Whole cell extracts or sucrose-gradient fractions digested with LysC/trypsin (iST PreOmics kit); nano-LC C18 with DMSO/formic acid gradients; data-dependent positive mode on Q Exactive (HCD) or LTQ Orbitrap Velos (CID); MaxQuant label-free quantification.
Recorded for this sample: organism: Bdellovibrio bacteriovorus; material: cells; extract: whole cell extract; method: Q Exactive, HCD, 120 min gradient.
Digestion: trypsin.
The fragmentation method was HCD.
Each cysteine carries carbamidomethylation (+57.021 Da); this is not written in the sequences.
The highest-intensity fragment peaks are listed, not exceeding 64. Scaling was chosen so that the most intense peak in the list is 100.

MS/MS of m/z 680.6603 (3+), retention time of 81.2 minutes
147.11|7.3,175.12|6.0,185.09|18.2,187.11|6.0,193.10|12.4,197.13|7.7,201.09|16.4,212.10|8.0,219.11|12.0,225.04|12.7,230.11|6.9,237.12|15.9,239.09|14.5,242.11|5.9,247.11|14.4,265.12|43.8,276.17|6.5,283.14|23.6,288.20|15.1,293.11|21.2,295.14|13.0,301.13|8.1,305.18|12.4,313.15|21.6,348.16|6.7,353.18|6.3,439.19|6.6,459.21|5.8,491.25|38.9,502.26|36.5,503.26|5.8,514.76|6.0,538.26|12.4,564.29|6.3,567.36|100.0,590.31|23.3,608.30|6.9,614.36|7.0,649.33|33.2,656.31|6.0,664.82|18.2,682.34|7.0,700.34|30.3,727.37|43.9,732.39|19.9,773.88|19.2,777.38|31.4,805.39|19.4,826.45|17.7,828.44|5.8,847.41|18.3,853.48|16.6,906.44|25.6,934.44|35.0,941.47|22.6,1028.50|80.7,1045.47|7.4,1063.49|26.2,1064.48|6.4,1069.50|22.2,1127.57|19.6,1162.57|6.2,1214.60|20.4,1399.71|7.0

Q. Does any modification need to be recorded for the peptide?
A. No, none to report.

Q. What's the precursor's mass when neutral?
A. 2038.959 Da, the result of (m/z minus 1.00728) times 3.

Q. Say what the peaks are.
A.
147.11: y1
212.10: b3-H2O
230.11: b3
237.12: y5-H2O(2+)
305.18: y3
313.15: b4-H2O
439.19: int. SDVH
491.25: y5
514.76: y10(2+)
564.29: y11(2+)
590.31: y6
656.31: y13-NH3(2+)
664.82: y13(2+)
700.34: y14(2+)
727.37: y7
773.88: y15(2+)
826.45: y8
941.47: y9
1028.50: y10
1127.57: y11
1214.60: y12

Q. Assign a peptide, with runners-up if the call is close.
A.
  AGTTYFANSVSDVHVGESAK: very high
Probably co-isolated: EYYEQFPETR [z=2] - y1 175.12, y2 276.17, b2 293.11, y4 502.26, y5 649.33, y6 777.38, y8 1069.50